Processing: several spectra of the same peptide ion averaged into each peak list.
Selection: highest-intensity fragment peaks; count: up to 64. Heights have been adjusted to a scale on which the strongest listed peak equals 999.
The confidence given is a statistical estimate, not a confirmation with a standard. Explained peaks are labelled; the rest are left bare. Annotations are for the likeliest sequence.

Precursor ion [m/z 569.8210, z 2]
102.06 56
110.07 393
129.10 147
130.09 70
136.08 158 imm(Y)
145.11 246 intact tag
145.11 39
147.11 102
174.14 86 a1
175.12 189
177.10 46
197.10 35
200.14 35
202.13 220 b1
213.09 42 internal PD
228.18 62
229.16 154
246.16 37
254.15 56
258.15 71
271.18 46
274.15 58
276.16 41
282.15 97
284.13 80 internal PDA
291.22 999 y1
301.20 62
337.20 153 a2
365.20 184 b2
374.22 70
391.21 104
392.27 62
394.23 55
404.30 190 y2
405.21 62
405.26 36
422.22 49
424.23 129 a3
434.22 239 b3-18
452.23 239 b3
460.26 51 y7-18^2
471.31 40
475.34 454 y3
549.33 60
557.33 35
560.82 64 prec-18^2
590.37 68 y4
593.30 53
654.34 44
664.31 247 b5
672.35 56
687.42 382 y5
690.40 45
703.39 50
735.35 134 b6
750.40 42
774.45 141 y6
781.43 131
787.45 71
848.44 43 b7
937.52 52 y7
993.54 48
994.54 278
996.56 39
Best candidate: (+144.10)-GYSPDAIK(+144.10) [high]
Mods: an iTRAQ 4-plex tag on the N-terminus and an iTRAQ 4-plex tag on K8
Chemical formula: C46[13C]6H83N11[15N]2O15
Monoisotopic mass: 1137.6274 Da
Share of listed intensity explained: 59%
Bonds covered: 7 of 7

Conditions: The sample analysed here came from Plasmodium falciparum. Fragmented using HCD.